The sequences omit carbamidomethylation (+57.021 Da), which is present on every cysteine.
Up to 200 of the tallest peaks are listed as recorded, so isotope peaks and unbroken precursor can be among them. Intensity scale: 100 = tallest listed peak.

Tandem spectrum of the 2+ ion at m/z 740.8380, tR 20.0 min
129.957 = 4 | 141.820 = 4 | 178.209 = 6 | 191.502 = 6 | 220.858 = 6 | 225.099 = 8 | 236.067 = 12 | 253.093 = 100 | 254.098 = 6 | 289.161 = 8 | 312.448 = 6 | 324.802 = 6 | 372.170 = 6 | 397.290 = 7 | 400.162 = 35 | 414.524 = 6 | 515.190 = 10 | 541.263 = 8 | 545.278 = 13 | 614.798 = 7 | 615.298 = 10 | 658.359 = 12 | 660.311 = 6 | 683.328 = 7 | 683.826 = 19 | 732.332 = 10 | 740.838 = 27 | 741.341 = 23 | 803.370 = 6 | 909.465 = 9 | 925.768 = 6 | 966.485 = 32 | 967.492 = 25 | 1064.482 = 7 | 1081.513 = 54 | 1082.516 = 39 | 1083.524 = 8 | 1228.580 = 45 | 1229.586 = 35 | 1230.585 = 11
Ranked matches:
* DHFN(+0.98)GGGHINAAGGR	99%
Mods: deamidation on N4
Monoisotopic mass: 1479.6603 Da
Precursor error: +0.7 ppm
Share of listed intensity explained: 85%
Backbone bonds with an ion: 8 of 14
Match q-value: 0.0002
Observed mass: 1479.661 Da
Marked peaks:
a2+: 225.099
b2+: 253.093
b2+ M+1: 254.098
y3+: 289.161
a3+: 372.170
b3+: 400.162
b4+: 515.190
y12++: 541.263
y6+: 545.278
y13++: 614.798
y13++ M+1: 615.298
y7+: 658.359
y14++: 683.328
precursor-NH3++: 732.332
precursor++: 740.838
precursor++ M+1: 741.341
y10+: 909.465
y11+: 966.485
y11+ M+1: 967.492
y12-NH3+: 1064.482
y12+: 1081.513
y12+ M+1: 1082.516
y12+ M+2: 1083.524
y13+: 1228.580
y13+ M+1: 1229.586
y13+ M+2: 1230.585

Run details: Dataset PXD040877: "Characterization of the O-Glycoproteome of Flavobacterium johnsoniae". Biological source: Flavobacterium johnsoniae UW101. Conditions of this sample: strain: UW101; extract: SDS-PAGE gel bands, trypsin digest. The digesting enzyme was trypsin. The measurements were made on Orbitrap Fusion Lumos.